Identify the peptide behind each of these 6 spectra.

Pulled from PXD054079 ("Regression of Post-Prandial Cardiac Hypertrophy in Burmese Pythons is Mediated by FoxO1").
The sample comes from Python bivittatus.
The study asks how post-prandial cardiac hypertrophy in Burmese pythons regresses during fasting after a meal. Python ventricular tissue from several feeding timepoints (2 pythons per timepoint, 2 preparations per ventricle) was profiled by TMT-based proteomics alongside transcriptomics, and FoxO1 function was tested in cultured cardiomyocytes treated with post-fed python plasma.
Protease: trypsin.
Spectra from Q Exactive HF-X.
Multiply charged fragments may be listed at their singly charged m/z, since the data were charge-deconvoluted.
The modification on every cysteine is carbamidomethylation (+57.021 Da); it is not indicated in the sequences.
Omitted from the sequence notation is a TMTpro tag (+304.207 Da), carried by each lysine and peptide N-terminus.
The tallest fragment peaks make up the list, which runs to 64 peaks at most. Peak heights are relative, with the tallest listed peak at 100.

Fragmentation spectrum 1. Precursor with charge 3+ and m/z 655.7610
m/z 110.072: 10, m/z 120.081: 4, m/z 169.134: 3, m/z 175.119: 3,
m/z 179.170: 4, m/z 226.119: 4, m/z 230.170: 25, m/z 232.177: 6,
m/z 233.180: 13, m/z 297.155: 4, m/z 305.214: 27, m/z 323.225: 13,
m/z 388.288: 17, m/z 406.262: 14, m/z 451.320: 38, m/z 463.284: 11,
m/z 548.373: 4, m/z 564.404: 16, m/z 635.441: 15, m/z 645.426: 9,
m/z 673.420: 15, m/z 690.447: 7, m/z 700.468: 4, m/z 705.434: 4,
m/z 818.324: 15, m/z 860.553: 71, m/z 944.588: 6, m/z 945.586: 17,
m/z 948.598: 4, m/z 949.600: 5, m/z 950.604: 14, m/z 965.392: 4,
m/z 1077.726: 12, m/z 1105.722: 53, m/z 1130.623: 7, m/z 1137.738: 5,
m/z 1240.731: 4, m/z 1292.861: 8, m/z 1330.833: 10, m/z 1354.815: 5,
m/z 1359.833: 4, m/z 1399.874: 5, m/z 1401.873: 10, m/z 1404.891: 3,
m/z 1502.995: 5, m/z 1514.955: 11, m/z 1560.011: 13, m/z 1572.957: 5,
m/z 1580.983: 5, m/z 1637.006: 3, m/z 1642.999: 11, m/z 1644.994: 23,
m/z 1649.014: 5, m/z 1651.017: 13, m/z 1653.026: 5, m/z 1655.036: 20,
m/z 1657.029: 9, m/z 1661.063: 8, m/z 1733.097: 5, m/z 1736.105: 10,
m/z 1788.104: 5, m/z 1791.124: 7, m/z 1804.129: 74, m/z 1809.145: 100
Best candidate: TGPIKPQAIK
How sure: 99%
Other candidates: none
Theoretical neutral mass: 1964.2604 Da
Neutral mass: 1964.261 Da
Order not fixed by the main ion series: P3-I4, P6-Q7
Fragment assignments:
m/z 110.072: 10 unknown, m/z 120.081: 4 unknown, m/z 169.134: 3 unknown, m/z 175.119: 3 unknown,
m/z 179.170: 4 unknown, m/z 226.119: 4 unknown, m/z 230.170: 25 unknown, m/z 232.177: 6 unknown,
m/z 233.180: 13 unknown, m/z 297.155: 4 int(PQA), m/z 305.214: 27 intact tag, m/z 323.225: 13 unknown,
m/z 388.288: 17 unknown, m/z 406.262: 14 b1, m/z 451.320: 38 y1, m/z 463.284: 11 b2,
m/z 548.373: 4 unknown, m/z 564.404: 16 y2, m/z 635.441: 15 y3, m/z 645.426: 9 a4,
m/z 673.420: 15 b4, m/z 690.447: 7 unknown, m/z 700.468: 4 int(GPIK), m/z 705.434: 4 unknown,
m/z 818.324: 15 unknown, m/z 860.553: 71 y5, m/z 944.588: 6 unknown, m/z 945.586: 17 unknown,
m/z 948.598: 4 unknown, m/z 949.600: 5 unknown, m/z 950.604: 14 unknown, m/z 965.392: 4 unknown,
m/z 1077.726: 12 a5, m/z 1105.722: 53 b5, m/z 1130.623: 7 unknown, m/z 1137.738: 5 unknown,
m/z 1240.731: 4 unknown, m/z 1292.861: 8 y6, m/z 1330.833: 10 b7, m/z 1354.815: 5 unknown,
m/z 1359.833: 4 unknown, m/z 1399.874: 5 unknown, m/z 1401.873: 10 b8, m/z 1404.891: 3 unknown,
m/z 1502.995: 5 y8, m/z 1514.955: 11 b9, m/z 1560.011: 13 y9, m/z 1572.957: 5 unknown,
m/z 1580.983: 5 unknown, m/z 1637.006: 3 unknown, m/z 1642.999: 11 unknown, m/z 1644.994: 23 unknown,
m/z 1649.014: 5 unknown, m/z 1651.017: 13 unknown, m/z 1653.026: 5 unknown, m/z 1655.036: 20 unknown,
m/z 1657.029: 9 unknown, m/z 1661.063: 8 unknown, m/z 1733.097: 5 unknown, m/z 1736.105: 10 unknown,
m/z 1788.104: 5 unknown, m/z 1791.124: 7 unknown, m/z 1804.129: 74 unknown, m/z 1809.145: 100 unknown

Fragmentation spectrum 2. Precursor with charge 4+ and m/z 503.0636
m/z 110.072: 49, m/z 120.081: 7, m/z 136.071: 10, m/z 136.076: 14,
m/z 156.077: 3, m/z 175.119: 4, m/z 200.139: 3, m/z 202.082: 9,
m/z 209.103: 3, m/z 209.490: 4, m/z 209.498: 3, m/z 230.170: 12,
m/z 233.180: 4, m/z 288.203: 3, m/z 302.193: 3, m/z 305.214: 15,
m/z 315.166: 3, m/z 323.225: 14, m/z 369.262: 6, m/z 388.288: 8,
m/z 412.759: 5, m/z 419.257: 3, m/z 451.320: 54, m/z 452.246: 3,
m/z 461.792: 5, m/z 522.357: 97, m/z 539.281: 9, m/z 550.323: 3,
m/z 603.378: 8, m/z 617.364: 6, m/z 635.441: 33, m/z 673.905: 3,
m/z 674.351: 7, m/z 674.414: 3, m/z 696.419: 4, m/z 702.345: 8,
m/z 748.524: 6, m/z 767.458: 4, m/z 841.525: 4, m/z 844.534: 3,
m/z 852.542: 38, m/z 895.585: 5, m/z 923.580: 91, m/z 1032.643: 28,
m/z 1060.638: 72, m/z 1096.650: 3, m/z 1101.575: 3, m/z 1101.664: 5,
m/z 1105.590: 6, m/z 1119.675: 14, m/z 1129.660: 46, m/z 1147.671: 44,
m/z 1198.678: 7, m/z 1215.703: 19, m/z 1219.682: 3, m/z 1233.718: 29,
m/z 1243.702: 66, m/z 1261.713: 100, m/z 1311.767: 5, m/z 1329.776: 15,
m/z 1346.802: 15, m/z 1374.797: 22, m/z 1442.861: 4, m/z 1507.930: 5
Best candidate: KDAHSNLLAK
How sure: 99%
Other candidates: none
Theoretical neutral mass: 2008.2251 Da
Neutral mass: 2008.225 Da
Order not fixed by the main ion series: none
Fragment assignments:
m/z 110.072: 49 imm. H, m/z 120.081: 7 unknown, m/z 136.071: 10 unknown, m/z 136.076: 14 unknown,
m/z 156.077: 3 unknown, m/z 175.119: 4 unknown, m/z 200.139: 3 unknown, m/z 202.082: 9 int(SN),
m/z 209.103: 3 int(AH), m/z 209.490: 4 unknown, m/z 209.498: 3 unknown, m/z 230.170: 12 unknown,
m/z 233.180: 4 unknown, m/z 288.203: 3 unknown, m/z 302.193: 3 unknown, m/z 305.214: 15 intact tag,
m/z 315.166: 3 int(SNL), m/z 323.225: 14 unknown, m/z 369.262: 6 b1^2, m/z 388.288: 8 unknown,
m/z 412.759: 5 unknown, m/z 419.257: 3 unknown, m/z 451.320: 54 y1, m/z 452.246: 3 unknown,
m/z 461.792: 5 unknown, m/z 522.357: 97 y2, m/z 539.281: 9 unknown, m/z 550.323: 3 unknown,
m/z 603.378: 8 unknown, m/z 617.364: 6 unknown, m/z 635.441: 33 y3, m/z 673.905: 3 unknown,
m/z 674.351: 7 unknown, m/z 674.414: 3 unknown, m/z 696.419: 4 unknown, m/z 702.345: 8 unknown,
m/z 748.524: 6 y4, m/z 767.458: 4 unknown, m/z 841.525: 4 unknown, m/z 844.534: 3 unknown,
m/z 852.542: 38 b2, m/z 895.585: 5 a3, m/z 923.580: 91 b3, m/z 1032.643: 28 a4,
m/z 1060.638: 72 b4, m/z 1096.650: 3 unknown, m/z 1101.575: 3 unknown, m/z 1101.664: 5 unknown,
m/z 1105.590: 6 unknown, m/z 1119.675: 14 a5, m/z 1129.660: 46 b5-H2O, m/z 1147.671: 44 b5,
m/z 1198.678: 7 unknown, m/z 1215.703: 19 unknown, m/z 1219.682: 3 unknown, m/z 1233.718: 29 a6,
m/z 1243.702: 66 b6-H2O, m/z 1261.713: 100 b6, m/z 1311.767: 5 unknown, m/z 1329.776: 15 unknown,
m/z 1346.802: 15 a7, m/z 1374.797: 22 b7, m/z 1442.861: 4 unknown, m/z 1507.930: 5 unknown

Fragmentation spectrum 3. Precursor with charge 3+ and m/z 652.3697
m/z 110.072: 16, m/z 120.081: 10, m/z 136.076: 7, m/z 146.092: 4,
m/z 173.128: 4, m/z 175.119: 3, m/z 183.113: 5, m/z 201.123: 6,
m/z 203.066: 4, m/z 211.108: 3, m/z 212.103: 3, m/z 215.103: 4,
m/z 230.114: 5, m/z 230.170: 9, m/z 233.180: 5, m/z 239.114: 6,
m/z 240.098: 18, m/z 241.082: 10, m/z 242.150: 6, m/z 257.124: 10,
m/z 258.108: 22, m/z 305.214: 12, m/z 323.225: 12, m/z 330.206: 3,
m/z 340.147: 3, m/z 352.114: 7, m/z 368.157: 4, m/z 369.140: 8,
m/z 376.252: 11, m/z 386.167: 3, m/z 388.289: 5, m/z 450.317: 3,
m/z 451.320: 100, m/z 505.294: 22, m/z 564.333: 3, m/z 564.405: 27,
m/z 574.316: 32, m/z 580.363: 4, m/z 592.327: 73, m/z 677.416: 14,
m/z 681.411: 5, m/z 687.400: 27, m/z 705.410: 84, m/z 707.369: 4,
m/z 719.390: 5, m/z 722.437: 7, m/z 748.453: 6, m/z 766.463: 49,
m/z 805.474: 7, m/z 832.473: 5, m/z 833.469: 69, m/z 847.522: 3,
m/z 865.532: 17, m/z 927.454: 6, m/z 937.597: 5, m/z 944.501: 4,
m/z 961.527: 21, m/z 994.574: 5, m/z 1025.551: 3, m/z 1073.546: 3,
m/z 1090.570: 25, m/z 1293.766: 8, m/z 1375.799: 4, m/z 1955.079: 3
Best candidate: AESLQQEVDSLK
How sure: 99%
Other candidates: none
Theoretical neutral mass: 1954.0868 Da
Neutral mass: 1954.087 Da
Order not fixed by the main ion series: D9-S10
Fragment assignments:
m/z 110.072: 16 unknown, m/z 120.081: 10 unknown, m/z 136.076: 7 unknown, m/z 146.092: 4 unknown,
m/z 173.128: 4 int(SL-CO), m/z 175.119: 3 unknown, m/z 183.113: 5 int(SL-H2O), m/z 201.123: 6 int(SL),
m/z 203.066: 4 int(DS), m/z 211.108: 3 unknown, m/z 212.103: 3 unknown, m/z 215.103: 4 int(VD),
m/z 230.114: 5 int(QE-CO), m/z 230.170: 9 unknown, m/z 233.180: 5 unknown, m/z 239.114: 6 unknown,
m/z 240.098: 18 int(QE-H2O), m/z 241.082: 10 unknown, m/z 242.150: 6 int(LQ), m/z 257.124: 10 int(QQ),
m/z 258.108: 22 int(QE), m/z 305.214: 12 intact tag, m/z 323.225: 12 unknown, m/z 330.206: 3 unknown,
m/z 340.147: 3 unknown, m/z 352.114: 7 unknown, m/z 368.157: 4 int(QQE-H2O), m/z 369.140: 8 unknown,
m/z 376.252: 11 b1, m/z 386.167: 3 int(QQE), m/z 388.289: 5 unknown, m/z 450.317: 3 unknown,
m/z 451.320: 100 y1, m/z 505.294: 22 b2, m/z 564.333: 3 a3, m/z 564.405: 27 y2,
m/z 574.316: 32 b3-H2O, m/z 580.363: 4 unknown, m/z 592.327: 73 b3, m/z 677.416: 14 a4,
m/z 681.411: 5 unknown, m/z 687.400: 27 b4-H2O, m/z 705.410: 84 b4, m/z 707.369: 4 unknown,
m/z 719.390: 5 unknown, m/z 722.437: 7 unknown, m/z 748.453: 6 y4-H2O, m/z 766.463: 49 y4,
m/z 805.474: 7 a5, m/z 832.473: 5 unknown, m/z 833.469: 69 b5, m/z 847.522: 3 y5-H2O,
m/z 865.532: 17 y5, m/z 927.454: 6 unknown, m/z 937.597: 5 unknown, m/z 944.501: 4 b6-NH3,
m/z 961.527: 21 b6, m/z 994.574: 5 y6, m/z 1025.551: 3 unknown, m/z 1073.546: 3 b7-NH3,
m/z 1090.570: 25 b7, m/z 1293.766: 8 unknown, m/z 1375.799: 4 unknown, m/z 1955.079: 3 unknown

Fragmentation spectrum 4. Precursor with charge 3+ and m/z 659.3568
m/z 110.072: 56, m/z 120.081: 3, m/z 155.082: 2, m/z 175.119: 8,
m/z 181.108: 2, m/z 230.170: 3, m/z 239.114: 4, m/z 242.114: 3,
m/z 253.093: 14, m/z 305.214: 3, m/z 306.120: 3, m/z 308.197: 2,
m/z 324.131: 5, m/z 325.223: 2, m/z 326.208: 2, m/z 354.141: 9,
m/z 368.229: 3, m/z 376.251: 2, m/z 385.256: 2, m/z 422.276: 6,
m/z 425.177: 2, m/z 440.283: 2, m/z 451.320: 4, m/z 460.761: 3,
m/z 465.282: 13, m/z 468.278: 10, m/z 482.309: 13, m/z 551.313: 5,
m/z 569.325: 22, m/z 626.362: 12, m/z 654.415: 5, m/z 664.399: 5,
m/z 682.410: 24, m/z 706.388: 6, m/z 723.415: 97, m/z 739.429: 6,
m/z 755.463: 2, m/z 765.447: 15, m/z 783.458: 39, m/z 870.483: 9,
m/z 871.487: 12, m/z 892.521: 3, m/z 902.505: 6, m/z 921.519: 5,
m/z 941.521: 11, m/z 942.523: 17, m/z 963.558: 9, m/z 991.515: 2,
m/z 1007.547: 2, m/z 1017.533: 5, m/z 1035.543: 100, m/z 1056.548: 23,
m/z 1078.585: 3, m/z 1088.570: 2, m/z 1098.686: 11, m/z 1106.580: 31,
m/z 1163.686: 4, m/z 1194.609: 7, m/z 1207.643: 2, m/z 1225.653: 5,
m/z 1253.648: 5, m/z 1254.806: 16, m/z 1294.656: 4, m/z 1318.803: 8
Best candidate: YTITHDAFPGSPPLR
How sure: 99%
Other candidates: none
Theoretical neutral mass: 1975.0488 Da
Neutral mass: 1975.049 Da
Order not fixed by the main ion series: G10-S11, P13-L14
Fragment assignments:
m/z 110.072: 56 imm. H, m/z 120.081: 3 imm. F, m/z 155.082: 2 int(PG), m/z 175.119: 8 y1,
m/z 181.108: 2 unknown, m/z 230.170: 3 unknown, m/z 239.114: 4 int(TH), m/z 242.114: 3 int(PGS),
m/z 253.093: 14 int(HD), m/z 305.214: 3 intact tag, m/z 306.120: 3 unknown, m/z 308.197: 2 int(PPL),
m/z 324.131: 5 int(HDA), m/z 325.223: 2 unknown, m/z 326.208: 2 unknown, m/z 354.141: 9 int(THD),
m/z 368.229: 3 y3-NH3, m/z 376.251: 2 unknown, m/z 385.256: 2 y3, m/z 422.276: 6 unknown,
m/z 425.177: 2 int(THDA), m/z 440.283: 2 a1, m/z 451.320: 4 unknown, m/z 460.761: 3 b5^2,
m/z 465.282: 13 y4-NH3, m/z 468.278: 10 b1, m/z 482.309: 13 y4, m/z 551.313: 5 b2-H2O,
m/z 569.325: 22 b2, m/z 626.362: 12 y6, m/z 654.415: 5 a3, m/z 664.399: 5 b3-H2O,
m/z 682.410: 24 b3, m/z 706.388: 6 y7-NH3, m/z 723.415: 97 y7, m/z 739.429: 6 unknown,
m/z 755.463: 2 a4, m/z 765.447: 15 b4-H2O, m/z 783.458: 39 b4, m/z 870.483: 9 y8,
m/z 871.487: 12 unknown, m/z 892.521: 3 unknown, m/z 902.505: 6 b5-H2O, m/z 921.519: 5 unknown,
m/z 941.521: 11 y9, m/z 942.523: 17 unknown, m/z 963.558: 9 unknown, m/z 991.515: 2 unknown,
m/z 1007.547: 2 a6, m/z 1017.533: 5 b6-H2O, m/z 1035.543: 100 b6, m/z 1056.548: 23 y10,
m/z 1078.585: 3 a7, m/z 1088.570: 2 b7-H2O, m/z 1098.686: 11 unknown, m/z 1106.580: 31 b7,
m/z 1163.686: 4 unknown, m/z 1194.609: 7 unknown, m/z 1207.643: 2 unknown, m/z 1225.653: 5 a8,
m/z 1253.648: 5 b8, m/z 1254.806: 16 unknown, m/z 1294.656: 4 y12, m/z 1318.803: 8 unknown

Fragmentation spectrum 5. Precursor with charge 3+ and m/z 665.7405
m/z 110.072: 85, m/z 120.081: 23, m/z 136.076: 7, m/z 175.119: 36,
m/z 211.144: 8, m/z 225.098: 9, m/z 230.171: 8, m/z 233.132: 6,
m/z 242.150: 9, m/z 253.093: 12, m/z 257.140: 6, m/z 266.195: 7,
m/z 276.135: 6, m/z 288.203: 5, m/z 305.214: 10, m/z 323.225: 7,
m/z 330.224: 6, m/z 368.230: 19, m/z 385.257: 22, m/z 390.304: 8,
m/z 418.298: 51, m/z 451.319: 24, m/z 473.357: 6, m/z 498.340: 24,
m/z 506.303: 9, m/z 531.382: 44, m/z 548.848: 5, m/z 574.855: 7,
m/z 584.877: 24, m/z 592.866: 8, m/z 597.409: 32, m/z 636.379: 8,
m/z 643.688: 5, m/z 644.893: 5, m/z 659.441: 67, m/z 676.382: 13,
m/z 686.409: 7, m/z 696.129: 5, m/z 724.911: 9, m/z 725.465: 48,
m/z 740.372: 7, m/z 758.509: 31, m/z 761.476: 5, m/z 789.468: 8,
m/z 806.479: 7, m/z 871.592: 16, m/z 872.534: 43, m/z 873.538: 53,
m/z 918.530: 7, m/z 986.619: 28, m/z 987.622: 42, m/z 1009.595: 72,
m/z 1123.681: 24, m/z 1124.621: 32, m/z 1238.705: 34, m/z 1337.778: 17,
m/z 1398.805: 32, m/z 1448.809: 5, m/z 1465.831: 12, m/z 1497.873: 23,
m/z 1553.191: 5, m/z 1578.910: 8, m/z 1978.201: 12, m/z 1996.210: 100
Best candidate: IIQVLDHFQVLPLR
How sure: 99%
Other candidates: none
Theoretical neutral mass: 1994.2002 Da
Neutral mass: 1994.200 Da
Order not fixed by the main ion series: none
Fragment assignments:
m/z 110.072: 85 imm. H, m/z 120.081: 23 imm. F, m/z 136.076: 7 unknown, m/z 175.119: 36 y1,
m/z 211.144: 8 int(LP), m/z 225.098: 9 int(DH-CO), m/z 230.171: 8 unknown, m/z 233.132: 6 unknown,
m/z 242.150: 9 int(IQ), m/z 253.093: 12 int(DH), m/z 257.140: 6 unknown, m/z 266.195: 7 unknown,
m/z 276.135: 6 int(FQ), m/z 288.203: 5 y2, m/z 305.214: 10 intact tag, m/z 323.225: 7 unknown,
m/z 330.224: 6 unknown, m/z 368.230: 19 y3-NH3, m/z 385.257: 22 y3, m/z 390.304: 8 a1,
m/z 418.298: 51 b1, m/z 451.319: 24 unknown, m/z 473.357: 6 unknown, m/z 498.340: 24 y4,
m/z 506.303: 9 unknown, m/z 531.382: 44 b2, m/z 548.848: 5 unknown, m/z 574.855: 7 unknown,
m/z 584.877: 24 unknown, m/z 592.866: 8 unknown, m/z 597.409: 32 y5, m/z 636.379: 8 unknown,
m/z 643.688: 5 unknown, m/z 644.893: 5 unknown, m/z 659.441: 67 b3, m/z 676.382: 13 unknown,
m/z 686.409: 7 unknown, m/z 696.129: 5 unknown, m/z 724.911: 9 unknown, m/z 725.465: 48 y6,
m/z 740.372: 7 unknown, m/z 758.509: 31 b4, m/z 761.476: 5 unknown, m/z 789.468: 8 y13^2,
m/z 806.479: 7 unknown, m/z 871.592: 16 b5, m/z 872.534: 43 y7, m/z 873.538: 53 unknown,
m/z 918.530: 7 unknown, m/z 986.619: 28 b6, m/z 987.622: 42 unknown, m/z 1009.595: 72 y8,
m/z 1123.681: 24 b7, m/z 1124.621: 32 y9, m/z 1238.705: 34 unknown, m/z 1337.778: 17 unknown,
m/z 1398.805: 32 b9, m/z 1448.809: 5 unknown, m/z 1465.831: 12 unknown, m/z 1497.873: 23 b10,
m/z 1553.191: 5 unknown, m/z 1578.910: 8 unknown, m/z 1978.201: 12 unknown, m/z 1996.210: 100 unknown

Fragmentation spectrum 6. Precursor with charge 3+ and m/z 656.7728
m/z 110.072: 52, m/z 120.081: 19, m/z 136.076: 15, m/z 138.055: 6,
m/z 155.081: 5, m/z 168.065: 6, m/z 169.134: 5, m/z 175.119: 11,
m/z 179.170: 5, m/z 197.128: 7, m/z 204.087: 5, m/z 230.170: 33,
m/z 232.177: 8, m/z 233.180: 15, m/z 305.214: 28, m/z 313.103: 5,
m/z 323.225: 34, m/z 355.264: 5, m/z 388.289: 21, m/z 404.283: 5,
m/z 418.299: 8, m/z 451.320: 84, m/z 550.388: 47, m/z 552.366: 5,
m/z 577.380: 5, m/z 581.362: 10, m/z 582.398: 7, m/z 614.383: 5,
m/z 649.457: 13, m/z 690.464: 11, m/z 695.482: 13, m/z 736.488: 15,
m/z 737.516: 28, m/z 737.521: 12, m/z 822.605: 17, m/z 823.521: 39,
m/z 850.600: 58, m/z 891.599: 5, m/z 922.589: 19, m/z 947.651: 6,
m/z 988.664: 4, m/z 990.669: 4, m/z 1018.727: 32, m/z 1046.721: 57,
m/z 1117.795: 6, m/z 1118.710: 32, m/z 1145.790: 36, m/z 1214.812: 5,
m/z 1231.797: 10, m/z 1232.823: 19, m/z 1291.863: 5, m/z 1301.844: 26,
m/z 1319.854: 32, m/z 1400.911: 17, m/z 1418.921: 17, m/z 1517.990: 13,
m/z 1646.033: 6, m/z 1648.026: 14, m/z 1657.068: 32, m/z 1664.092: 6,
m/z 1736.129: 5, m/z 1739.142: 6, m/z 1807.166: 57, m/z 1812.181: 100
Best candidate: KLPVVSSVVK
How sure: 99%
Other candidates: none
Theoretical neutral mass: 1967.2965 Da
Neutral mass: 1967.297 Da
Order not fixed by the main ion series: none
Fragment assignments:
m/z 110.072: 52 unknown, m/z 120.081: 19 unknown, m/z 136.076: 15 unknown, m/z 138.055: 6 unknown,
m/z 155.081: 5 unknown, m/z 168.065: 6 unknown, m/z 169.134: 5 int(PV-CO), m/z 175.119: 11 unknown,
m/z 179.170: 5 unknown, m/z 197.128: 7 int(PV), m/z 204.087: 5 unknown, m/z 230.170: 33 unknown,
m/z 232.177: 8 unknown, m/z 233.180: 15 unknown, m/z 305.214: 28 intact tag, m/z 313.103: 5 unknown,
m/z 323.225: 34 unknown, m/z 355.264: 5 unknown, m/z 388.289: 21 unknown, m/z 404.283: 5 unknown,
m/z 418.299: 8 unknown, m/z 451.320: 84 y1, m/z 550.388: 47 y2, m/z 552.366: 5 unknown,
m/z 577.380: 5 unknown, m/z 581.362: 10 unknown, m/z 582.398: 7 unknown, m/z 614.383: 5 unknown,
m/z 649.457: 13 y3, m/z 690.464: 11 unknown, m/z 695.482: 13 unknown, m/z 736.488: 15 y4,
m/z 737.516: 28 b1, m/z 737.521: 12 unknown, m/z 822.605: 17 a2, m/z 823.521: 39 y5,
m/z 850.600: 58 b2, m/z 891.599: 5 unknown, m/z 922.589: 19 y6, m/z 947.651: 6 b3,
m/z 988.664: 4 unknown, m/z 990.669: 4 unknown, m/z 1018.727: 32 a4, m/z 1046.721: 57 b4,
m/z 1117.795: 6 a5, m/z 1118.710: 32 y8, m/z 1145.790: 36 b5, m/z 1214.812: 5 b6-H2O,
m/z 1231.797: 10 y9, m/z 1232.823: 19 b6, m/z 1291.863: 5 a7, m/z 1301.844: 26 b7-H2O,
m/z 1319.854: 32 b7, m/z 1400.911: 17 b8-H2O, m/z 1418.921: 17 b8, m/z 1517.990: 13 b9,
m/z 1646.033: 6 unknown, m/z 1648.026: 14 unknown, m/z 1657.068: 32 unknown, m/z 1664.092: 6 unknown,
m/z 1736.129: 5 unknown, m/z 1739.142: 6 unknown, m/z 1807.166: 57 unknown, m/z 1812.181: 100 unknown